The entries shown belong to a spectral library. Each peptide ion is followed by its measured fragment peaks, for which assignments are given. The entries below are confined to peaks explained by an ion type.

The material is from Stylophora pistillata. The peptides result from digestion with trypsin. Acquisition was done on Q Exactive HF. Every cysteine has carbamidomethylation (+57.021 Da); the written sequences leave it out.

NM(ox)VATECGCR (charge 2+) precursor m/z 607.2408
175.119	12	y1
198.087	7	b2-CH4SO
262.085	70	b2
361.153	11	b3
552.203	14	y4
782.288	30	y6
853.327	100	y7
952.394	71	y8
Estimated probability: 99%

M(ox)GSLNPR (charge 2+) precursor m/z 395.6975
141.065	19	b2-CH4SO
158.092	2	y1-NH3
173.128	4	internal SL-CO
175.118	21	y1
177.069	16	a2
201.123	2	internal SL
205.064	29	b2
228.097	8	b3-CH4SO
228.133	2	internal LN
255.144	29	y2-NH3
272.171	83	y2
274.085	6	b3-H2O
284.663	4	y5-H2O++
292.095	6	b3
363.697	100	precursor-CH4SO++
368.202	2	y3-H2O
369.187	10	y3-NH3
386.213	53	y3
386.691	4	precursor-H2O++
387.183	5	precursor-NH3++
455.224	2	b5-CH4SO
499.297	59	y4
568.318	11	y5-H2O
586.329	53	y5
625.340	4	y6-H2O
626.329	2	y6-NH3
643.350	70	y6
Estimated probability: 99%

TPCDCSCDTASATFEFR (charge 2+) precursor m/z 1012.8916
133.043	85	C(cam) immonium
171.113	80	a2
175.119	33	y1
322.187	80	y2
373.116	39	internal PCD
451.229	33	y3
474.164	33	b4
598.295	38	y4
699.346	89	y5
857.409	85	y7
928.443	47	y8
962.367	100	y16++
1029.499	76	y9
1144.525	37	y10
1304.548	86	y11
1391.590	90	y12
1551.616	44	y13
1666.646	80	y14
Estimated probability: 99%

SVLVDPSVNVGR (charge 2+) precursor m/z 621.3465
159.113	37	a2
175.119	8	y1
185.165	23	internal VL-CO
187.107	61	b2
213.160	6	internal VL
232.139	5	y2
300.191	55	b3
364.705	6	y7++
422.217	6	y8++
631.352	7	y6
728.403	100	y7
843.429	55	y8
942.499	22	y9
1055.580	7	y10
Estimated probability: 99%

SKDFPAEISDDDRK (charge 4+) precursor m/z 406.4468
102.055	15	E immonium
120.081	31	F immonium
129.102	18	y1-H2O
141.102	7	internal PA-CO
169.097	9	internal PA
173.092	21	internal AE-CO
173.128	7	internal IS-CO
175.071	7	internal SD-CO
201.087	24	internal AE
201.123	8	internal IS
203.066	10	internal SD
209.624	8	y3++
216.132	10	b2
267.136	12	y4++
288.144	20	b5++
298.140	11	internal PAE
303.213	37	y2
313.150	18	b3-H2O
318.093	5	internal SDD
324.650	13	y5++
331.161	16	b3
368.166	44	y6++
418.240	44	y3
424.708	13	y7++
450.235	15	a4
460.217	9	b4-H2O
478.229	89	b4
480.224	33	y8-H2O++
489.228	6	y8++
515.255	7	y4-H2O
516.243	7	y4-NH3
524.749	6	y9++
533.267	48	y4
630.283	6	y5-H2O
646.318	9	b6
648.293	31	y5
717.317	9	y6-H2O
735.325	100	y6
848.407	14	y7
Estimated probability: 99%